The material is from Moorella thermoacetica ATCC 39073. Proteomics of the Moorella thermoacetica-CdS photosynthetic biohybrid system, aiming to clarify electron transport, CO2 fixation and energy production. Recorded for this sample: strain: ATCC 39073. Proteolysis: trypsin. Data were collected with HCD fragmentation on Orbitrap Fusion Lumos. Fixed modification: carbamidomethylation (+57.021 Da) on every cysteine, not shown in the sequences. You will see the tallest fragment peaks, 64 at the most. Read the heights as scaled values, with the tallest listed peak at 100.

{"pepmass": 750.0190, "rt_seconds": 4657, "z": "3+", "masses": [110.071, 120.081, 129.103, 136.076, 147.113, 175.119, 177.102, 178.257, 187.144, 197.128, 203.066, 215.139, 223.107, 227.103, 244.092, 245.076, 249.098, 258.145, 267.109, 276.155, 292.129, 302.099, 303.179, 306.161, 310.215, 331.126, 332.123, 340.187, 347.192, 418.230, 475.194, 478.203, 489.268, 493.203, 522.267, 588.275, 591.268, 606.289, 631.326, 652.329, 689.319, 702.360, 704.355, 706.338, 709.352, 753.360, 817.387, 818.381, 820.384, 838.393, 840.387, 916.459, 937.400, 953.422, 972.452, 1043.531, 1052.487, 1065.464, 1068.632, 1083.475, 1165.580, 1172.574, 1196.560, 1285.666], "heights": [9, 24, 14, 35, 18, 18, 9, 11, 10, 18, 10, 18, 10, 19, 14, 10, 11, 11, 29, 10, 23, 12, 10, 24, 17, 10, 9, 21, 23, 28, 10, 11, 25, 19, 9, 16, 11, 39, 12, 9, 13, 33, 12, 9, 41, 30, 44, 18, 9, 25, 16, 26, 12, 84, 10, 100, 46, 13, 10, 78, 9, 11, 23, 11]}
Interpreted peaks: y(9) at 953.422, b(9) at 1083.475, y(10) at 1052.487, y(7) at 709.352, b(5) at 606.289, imm(Y) at 136.076, b(6) at 753.360, b(2) at 267.109, y(4) at 418.230, y(5) at 489.268, y(8) at 838.393, imm(F) at 120.081, b(10) at 1196.560, y(3) at 347.192, internal PEI at 340.187, internal PE at 227.103, b(4) at 493.203, y(1) at 147.113, b(7) at 840.387, b(5)-H2O at 588.275, internal DQ at 244.092, y(1)-H2O at 129.103, b(9)-H2O at 1065.464, internal PEIFSD at 689.319, internal DEG at 302.099, b(8)-H2O at 937.400, b(2)-H2O at 249.098, y(2)-H2O at 258.145, internal DE at 245.076, b(4)-H2O at 475.194, y(2) at 276.155, internal SDQ at 331.126, internal SD at 203.066, imm(H) at 110.071, y(6) at 652.329, y(11) at 1165.580, y(8)-H2O at 820.384
Sequences that fit:
- EHPEIFSDQLVDEGYAAAEK: 99%
Formula: C99H146N24O36
Calculated monoisotopic mass: 2247.0332 Da
Error: +0.9 ppm
Backbone bonds with an ion: 16 of 19
Precursor neutral mass: 2247.035 Da
Order taken from the database: E1-H2, P3-E4, D8-Q9
Probable second peptide in the scan: GFSYQVDAPLDMR, 2+, precursor 749.85. Ions: y(1) at 175.119, b(3) at 292.129, y(2) at 306.161, y(5) at 631.326, y(6) at 702.360, y(7) at 817.387, y(8) at 916.459